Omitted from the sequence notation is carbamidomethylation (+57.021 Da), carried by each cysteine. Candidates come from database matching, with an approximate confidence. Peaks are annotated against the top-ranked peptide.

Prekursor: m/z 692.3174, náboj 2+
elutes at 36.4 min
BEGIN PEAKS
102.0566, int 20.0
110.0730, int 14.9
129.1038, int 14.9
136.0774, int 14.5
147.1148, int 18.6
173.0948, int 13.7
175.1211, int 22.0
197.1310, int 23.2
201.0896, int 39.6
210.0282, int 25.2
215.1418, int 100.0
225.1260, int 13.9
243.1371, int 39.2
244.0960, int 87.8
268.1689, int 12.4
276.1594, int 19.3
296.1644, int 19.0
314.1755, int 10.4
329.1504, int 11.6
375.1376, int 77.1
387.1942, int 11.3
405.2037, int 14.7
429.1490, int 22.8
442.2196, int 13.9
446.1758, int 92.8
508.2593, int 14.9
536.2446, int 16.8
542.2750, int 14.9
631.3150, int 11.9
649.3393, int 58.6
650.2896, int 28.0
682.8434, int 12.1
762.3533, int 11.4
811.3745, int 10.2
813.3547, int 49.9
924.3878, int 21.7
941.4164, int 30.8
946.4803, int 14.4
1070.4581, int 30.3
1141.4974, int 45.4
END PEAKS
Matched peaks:
- a(1), 102.0566
- y(1)-H2O, 129.1038
- immonium Y, 136.0774
- y(1), 147.1148
- internal-AE-CO, 173.0948
- internal-AE, 201.0896
- a(2), 215.1418
- b(2)-H2O, 225.1260
- b(2), 243.1371
- y(2), 276.1594
- b(3)-H2O, 296.1644
- b(3), 314.1755
- internal-AEQ, 329.1504
- internal-NME, 375.1376
- y(3)-H2O, 387.1942
- y(3), 405.2037
- y(4), 536.2446
- y(5), 650.2896
- y(6), 813.3547
- y(7)-NH3, 924.3878
- y(7), 941.4164
- y(8), 1070.4581
- y(9), 1141.4974
Candidate peptides:
  ELAEQYNMEEK (firm)
Monoisotopic mass: 1382.6024 Da
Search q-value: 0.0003

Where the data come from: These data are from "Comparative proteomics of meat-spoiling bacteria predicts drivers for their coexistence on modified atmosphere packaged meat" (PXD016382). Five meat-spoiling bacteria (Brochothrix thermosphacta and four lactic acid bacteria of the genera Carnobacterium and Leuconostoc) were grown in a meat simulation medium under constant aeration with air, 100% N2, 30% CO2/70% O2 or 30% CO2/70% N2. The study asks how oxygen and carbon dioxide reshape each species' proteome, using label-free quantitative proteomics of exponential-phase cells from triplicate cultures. The sample: material: bacterial cells; medium: meat simulation medium; time: exponential growth phase. Protease: trypsin. Recorded with HCD fragmentation (instrument: Q Exactive HF-X).